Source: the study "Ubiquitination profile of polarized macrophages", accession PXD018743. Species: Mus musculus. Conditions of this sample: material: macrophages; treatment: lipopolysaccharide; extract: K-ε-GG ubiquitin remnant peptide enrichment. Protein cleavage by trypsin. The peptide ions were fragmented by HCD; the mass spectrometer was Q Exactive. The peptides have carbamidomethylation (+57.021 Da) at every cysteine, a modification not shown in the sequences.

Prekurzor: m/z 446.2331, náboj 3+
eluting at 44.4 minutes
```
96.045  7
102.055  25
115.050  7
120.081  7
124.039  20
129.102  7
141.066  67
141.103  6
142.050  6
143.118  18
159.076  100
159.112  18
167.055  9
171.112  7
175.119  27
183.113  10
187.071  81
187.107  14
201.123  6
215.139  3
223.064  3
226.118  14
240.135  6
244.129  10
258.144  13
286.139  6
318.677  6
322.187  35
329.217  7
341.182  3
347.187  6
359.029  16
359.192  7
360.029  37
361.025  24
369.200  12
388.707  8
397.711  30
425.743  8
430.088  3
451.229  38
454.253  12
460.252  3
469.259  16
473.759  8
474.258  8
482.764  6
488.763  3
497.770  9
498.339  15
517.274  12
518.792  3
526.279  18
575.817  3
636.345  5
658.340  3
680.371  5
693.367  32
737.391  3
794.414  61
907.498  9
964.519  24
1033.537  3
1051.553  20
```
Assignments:
imm(E) 102.055
imm(F) 120.081
internal-GL-CO 143.118
a2 159.076
internal-VS-CO 159.112
internal-GL 171.112
y1 175.119
b2 187.071
internal-VS 187.107
internal-LT 215.139
y3²⁺ 226.118
internal-VSG 244.129
a3 258.144
b3 286.139
y2 322.187
y4²⁺ 347.187
internal-SGLT 359.192
y5-H2O²⁺ 388.707
y5²⁺ 397.711
y3 451.229
y6²⁺ 454.253
y7-H2O²⁺ 473.759
y7-H2O²⁺ 13C 474.258
y7²⁺ 482.764
y8-H2O²⁺ 517.274
y8²⁺ 526.279
y9²⁺ 575.817
y4 693.367
y5 794.414
y6 907.498
y7 964.519
y8-H2O 1033.537
y8 1051.553
Candidate: GEVSGLTK[+114.0429]EFR
Estimated confidence: 99%
Mods: a diglycine remnant of ubiquitin on K8 | Elemental formula: C57H93N17O20 | Mass error: -0.6 ppm | Intensity explained: 67% | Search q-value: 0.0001 | Source protein: Threonylcarbamoyladenosine tRNA methylthiotransferase (Cdkal1, Q91WE6) | Taxon: Mus musculus | Precursor neutral mass: 1335.677 Da | Residues the ladder does not order: G1-E2